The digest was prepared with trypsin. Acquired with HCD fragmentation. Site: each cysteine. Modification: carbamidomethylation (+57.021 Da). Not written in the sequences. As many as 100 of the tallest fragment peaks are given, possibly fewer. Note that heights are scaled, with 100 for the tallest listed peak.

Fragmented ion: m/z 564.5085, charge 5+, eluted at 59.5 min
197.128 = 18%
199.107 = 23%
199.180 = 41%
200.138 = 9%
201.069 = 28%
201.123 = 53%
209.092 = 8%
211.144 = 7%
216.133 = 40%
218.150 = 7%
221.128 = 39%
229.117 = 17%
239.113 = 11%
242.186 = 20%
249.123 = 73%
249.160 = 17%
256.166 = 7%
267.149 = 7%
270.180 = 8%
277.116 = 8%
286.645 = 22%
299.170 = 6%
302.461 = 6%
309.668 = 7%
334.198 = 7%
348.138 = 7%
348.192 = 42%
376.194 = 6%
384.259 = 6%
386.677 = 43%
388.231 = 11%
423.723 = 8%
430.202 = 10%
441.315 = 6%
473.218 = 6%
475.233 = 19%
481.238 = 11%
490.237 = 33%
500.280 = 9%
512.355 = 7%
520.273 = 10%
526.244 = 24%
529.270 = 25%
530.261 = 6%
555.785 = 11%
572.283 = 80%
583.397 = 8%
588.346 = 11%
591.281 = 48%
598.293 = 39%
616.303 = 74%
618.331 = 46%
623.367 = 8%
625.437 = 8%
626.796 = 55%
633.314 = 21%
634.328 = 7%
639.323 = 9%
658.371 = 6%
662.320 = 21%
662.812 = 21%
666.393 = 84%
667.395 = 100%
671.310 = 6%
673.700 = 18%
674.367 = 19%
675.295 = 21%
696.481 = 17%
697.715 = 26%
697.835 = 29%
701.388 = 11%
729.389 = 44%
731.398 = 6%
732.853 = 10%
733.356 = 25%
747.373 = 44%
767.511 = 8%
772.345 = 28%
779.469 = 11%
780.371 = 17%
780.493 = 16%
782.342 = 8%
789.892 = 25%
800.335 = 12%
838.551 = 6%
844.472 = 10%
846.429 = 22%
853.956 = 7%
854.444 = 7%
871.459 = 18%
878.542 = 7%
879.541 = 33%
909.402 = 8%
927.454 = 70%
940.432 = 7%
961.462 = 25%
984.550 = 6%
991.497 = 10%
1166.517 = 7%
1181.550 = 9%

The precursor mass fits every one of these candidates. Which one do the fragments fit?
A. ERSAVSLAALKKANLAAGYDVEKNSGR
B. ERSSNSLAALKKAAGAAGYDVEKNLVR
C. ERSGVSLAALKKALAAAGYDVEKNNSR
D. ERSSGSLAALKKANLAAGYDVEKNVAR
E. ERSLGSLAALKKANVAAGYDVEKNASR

Answer: C (ERSGVSLAALKKALAAAGYDVEKNNSR). A count of matched b and y ions gives 2 for A, 0 for B, 24 for C, 1 for D and 1 for E.

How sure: confident, 99%
Peak annotations:
int LAA: 256.166
y5^2: 309.668
y3: 376.194
int AALK: 384.259
y7^2: 423.723
b4: 430.202
int ALKK: 441.315
y4-17: 473.218
y8^2: 481.238
y4: 490.237
b5: 529.270
y10^2: 591.281
b6-18: 598.293
b6: 616.303
y5: 618.331
y11^2: 626.796
b20^3: 658.371
y12^2: 662.320
y19^3: 673.700
y13^2: 697.835
a7: 701.388
b7: 729.389
y6: 747.373
y15^2: 789.892
y7: 846.429
y16^2: 853.956
b9-17: 854.444
b9: 871.459
y8: 961.462
b10: 984.550
y10: 1181.550